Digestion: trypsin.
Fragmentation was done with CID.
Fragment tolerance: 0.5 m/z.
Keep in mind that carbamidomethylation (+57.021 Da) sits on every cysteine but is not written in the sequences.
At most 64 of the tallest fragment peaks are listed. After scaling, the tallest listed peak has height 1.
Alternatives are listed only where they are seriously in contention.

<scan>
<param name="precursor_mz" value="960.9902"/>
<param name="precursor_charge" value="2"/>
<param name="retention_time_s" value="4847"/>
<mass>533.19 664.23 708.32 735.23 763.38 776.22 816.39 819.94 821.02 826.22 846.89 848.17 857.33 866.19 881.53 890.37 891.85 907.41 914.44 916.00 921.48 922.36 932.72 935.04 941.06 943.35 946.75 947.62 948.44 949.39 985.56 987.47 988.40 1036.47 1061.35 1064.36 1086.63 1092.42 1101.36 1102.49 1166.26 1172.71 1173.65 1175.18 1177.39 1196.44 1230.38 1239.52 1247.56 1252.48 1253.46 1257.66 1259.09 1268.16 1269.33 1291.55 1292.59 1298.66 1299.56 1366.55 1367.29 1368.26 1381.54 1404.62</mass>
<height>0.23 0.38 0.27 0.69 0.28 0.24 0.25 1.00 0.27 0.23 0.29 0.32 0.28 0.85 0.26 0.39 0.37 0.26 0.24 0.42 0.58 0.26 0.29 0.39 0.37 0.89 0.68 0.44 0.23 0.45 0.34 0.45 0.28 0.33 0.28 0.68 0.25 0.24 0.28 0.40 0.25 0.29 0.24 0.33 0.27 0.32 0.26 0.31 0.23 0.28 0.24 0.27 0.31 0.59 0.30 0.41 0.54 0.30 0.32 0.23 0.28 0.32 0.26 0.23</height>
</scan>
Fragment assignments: 664.23 is y5 | 735.23 is y6 | 949.39 is y8 | 1064.36 is y9 | 1177.39 is y10 | 1291.55 is y11 | 846.89 is y14^2 | 857.33 is b7 | 1404.62 is b12
Match: EVSQWNLDTLAFQELK
ID confidence: firm
Next best: none
Precursor error: +1.5 ppm | Share of listed intensity explained: 16% | Backbone bonds with an ion: 8 of 15 | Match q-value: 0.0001